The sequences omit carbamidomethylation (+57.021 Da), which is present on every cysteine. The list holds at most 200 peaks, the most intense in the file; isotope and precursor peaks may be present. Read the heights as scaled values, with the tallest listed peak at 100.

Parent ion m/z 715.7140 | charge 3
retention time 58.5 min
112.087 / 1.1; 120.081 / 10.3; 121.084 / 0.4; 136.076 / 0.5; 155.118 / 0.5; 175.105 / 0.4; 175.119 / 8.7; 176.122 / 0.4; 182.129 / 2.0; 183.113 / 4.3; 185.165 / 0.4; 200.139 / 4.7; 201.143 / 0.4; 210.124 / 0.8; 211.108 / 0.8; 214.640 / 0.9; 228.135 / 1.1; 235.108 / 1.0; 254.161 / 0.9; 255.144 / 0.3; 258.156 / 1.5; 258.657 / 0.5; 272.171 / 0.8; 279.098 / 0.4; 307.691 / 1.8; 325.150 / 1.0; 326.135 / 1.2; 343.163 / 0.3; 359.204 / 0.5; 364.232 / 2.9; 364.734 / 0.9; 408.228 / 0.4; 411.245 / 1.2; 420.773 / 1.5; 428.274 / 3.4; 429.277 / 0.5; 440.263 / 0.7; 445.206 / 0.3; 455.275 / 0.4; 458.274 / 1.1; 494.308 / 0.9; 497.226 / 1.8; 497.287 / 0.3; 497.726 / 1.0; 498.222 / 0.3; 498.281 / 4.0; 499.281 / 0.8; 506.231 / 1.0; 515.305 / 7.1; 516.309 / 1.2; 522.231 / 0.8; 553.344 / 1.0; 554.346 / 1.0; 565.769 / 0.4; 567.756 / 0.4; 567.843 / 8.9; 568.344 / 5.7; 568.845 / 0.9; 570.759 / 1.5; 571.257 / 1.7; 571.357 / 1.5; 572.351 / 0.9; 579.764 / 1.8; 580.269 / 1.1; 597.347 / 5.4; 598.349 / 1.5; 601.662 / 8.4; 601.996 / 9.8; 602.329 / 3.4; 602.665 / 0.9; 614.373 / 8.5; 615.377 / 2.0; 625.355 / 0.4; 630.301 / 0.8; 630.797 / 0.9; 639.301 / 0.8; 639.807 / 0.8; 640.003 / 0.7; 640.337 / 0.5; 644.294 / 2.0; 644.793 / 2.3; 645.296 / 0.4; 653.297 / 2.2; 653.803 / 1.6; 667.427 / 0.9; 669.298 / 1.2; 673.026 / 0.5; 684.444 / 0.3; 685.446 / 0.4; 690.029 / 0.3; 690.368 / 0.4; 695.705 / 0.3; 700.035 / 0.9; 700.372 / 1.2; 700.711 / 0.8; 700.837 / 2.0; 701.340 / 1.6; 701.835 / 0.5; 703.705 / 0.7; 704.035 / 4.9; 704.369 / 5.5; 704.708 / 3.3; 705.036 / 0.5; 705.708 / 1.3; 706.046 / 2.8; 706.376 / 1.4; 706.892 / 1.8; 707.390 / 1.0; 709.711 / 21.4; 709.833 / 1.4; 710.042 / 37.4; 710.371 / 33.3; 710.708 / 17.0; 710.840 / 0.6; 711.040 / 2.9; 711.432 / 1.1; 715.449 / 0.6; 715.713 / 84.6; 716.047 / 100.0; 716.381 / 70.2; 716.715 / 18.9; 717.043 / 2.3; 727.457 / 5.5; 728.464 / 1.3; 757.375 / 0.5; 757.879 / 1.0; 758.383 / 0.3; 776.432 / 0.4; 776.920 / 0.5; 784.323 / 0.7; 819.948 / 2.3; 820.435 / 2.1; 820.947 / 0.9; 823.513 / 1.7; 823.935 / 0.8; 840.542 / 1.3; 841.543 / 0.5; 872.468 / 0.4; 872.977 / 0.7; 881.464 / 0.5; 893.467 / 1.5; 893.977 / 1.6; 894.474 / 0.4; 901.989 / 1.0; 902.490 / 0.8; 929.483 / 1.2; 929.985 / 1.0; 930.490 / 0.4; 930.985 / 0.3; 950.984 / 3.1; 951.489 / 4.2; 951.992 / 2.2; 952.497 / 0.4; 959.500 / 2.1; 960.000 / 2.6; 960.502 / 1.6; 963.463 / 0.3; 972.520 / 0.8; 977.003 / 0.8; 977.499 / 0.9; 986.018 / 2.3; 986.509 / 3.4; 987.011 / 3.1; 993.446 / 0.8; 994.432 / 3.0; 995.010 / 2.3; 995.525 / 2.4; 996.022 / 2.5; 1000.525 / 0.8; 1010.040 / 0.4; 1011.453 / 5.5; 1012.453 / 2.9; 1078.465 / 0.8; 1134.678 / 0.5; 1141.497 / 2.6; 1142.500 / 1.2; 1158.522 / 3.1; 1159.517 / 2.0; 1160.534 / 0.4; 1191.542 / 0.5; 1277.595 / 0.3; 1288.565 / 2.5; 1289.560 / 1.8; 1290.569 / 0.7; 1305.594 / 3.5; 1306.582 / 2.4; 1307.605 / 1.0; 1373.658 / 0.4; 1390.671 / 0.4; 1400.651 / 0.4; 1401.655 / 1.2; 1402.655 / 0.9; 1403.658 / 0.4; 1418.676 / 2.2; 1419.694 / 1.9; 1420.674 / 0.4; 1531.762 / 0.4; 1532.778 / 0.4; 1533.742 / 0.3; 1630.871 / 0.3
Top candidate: QVDFSRYDFFLLVSPRR
Chance of being right: 99%
Mods: none
Calculated monoisotopic mass: 2144.1167 Da
Mass error: +1.6 ppm
Bonds covered: 13 of 16
Protein match: Interferon-inducible GTPase 5 (IRGC, Q6NXR0)
Protein positions: 128-144
Measured neutral mass: 2144.120 Da
Order not fixed by the main ion series: F4-R6, P15-R16
Ions assigned:
175.119  y1
428.274  y3
214.640  y3++
515.305  y4
258.156  y4++
614.373  y5
307.691  y5++
727.457  y6
364.232  y6++
840.542  y7
420.773  y7++
494.308  y8++
1134.678  y9
567.843  y9++
625.355  y10++
706.892  y11++
901.989  y14++
601.662  y14+++
959.500  y15++
640.003  y15+++
673.026  y16+++
228.135  b2
343.163  b3
1011.453  b8
506.231  b8++
1158.522  b9
579.764  b9++
1305.594  b10
653.297  b10++
1418.676  b11
1531.762  b12
986.018  b16++
411.245  y3-NH3
498.281  y4-NH3
597.347  y5-NH3
823.513  y7-NH3
776.432  y12-NH3++
819.948  y13-NH3++
950.984  y15-NH3++
1000.525  y16-NH3++
210.124  b2-H2O
211.108  b2-NH3
325.150  b3-H2O
326.135  b3-NH3
993.446  b8-H2O
994.432  b8-NH3
497.226  b8-H2O++
1141.497  b9-NH3
570.759  b9-H2O++
1288.565  b10-NH3
644.294  b10-H2O++
1401.655  b11-NH3
700.837  b11-H2O++
757.375  b12-H2O++
977.003  b16-H2O++
200.139  a2
1277.595  a10
1390.671  a11
709.711  prec-H2O+++
710.042  prec-NH3+++
715.713  prec+++
235.108  int FS
254.161  int PR
279.098  int YD
408.228  int FFL
440.263  int VSPR
522.231  int SRYD
112.087  imm R-NH3
120.081  imm F
136.076  imm Y
121.084  imm F M+1
176.122  y1 M+1
201.143  a2 M+1
258.657  y4++ M+1
364.734  y6++ M+1
429.277  y3 M+1
497.726  b8-H2O++ M+1
499.281  y4-NH3 M+1
516.309  y4 M+1
568.344  y9++ M+1
568.845  y9++ M+2
571.257  b9-H2O++ M+1
580.269  b9++ M+1
598.349  y5-NH3 M+1
601.996  y14+++ M+1
602.329  y14+++ M+2
602.665  y14+++ M+3
615.377  y5 M+1
640.337  y15+++ M+1
644.793  b10-H2O++ M+1
645.296  b10-H2O++ M+2
653.803  b10++ M+1
701.340  b11-H2O++ M+1
707.390  y11++ M+1
710.371  prec-NH3+++ M+1
710.708  prec-NH3+++ M+2
711.040  prec-NH3+++ M+3
716.047  prec+++ M+1
716.381  prec+++ M+2
716.715  prec+++ M+3
728.464  y6 M+1
841.543  y7 M+1
902.490  y14++ M+1
951.489  y15-NH3++ M+1
951.992  y15-NH3++ M+2
952.497  y15-NH3++ M+3
960.000  y15++ M+1
960.502  y15++ M+2
977.499  b16-H2O++ M+1
1012.453  b8 M+1
1142.500  b9-NH3 M+1
1159.517  b9 M+1
1289.560  b10-NH3 M+1
1290.569  b10-NH3 M+2
1402.655  b11-NH3 M+1
1403.658  b11-NH3 M+2
1532.778  b12 M+1

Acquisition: Sample species: Homo sapiens. enzyme=trypsin. The spectra were recorded with HCD fragmentation.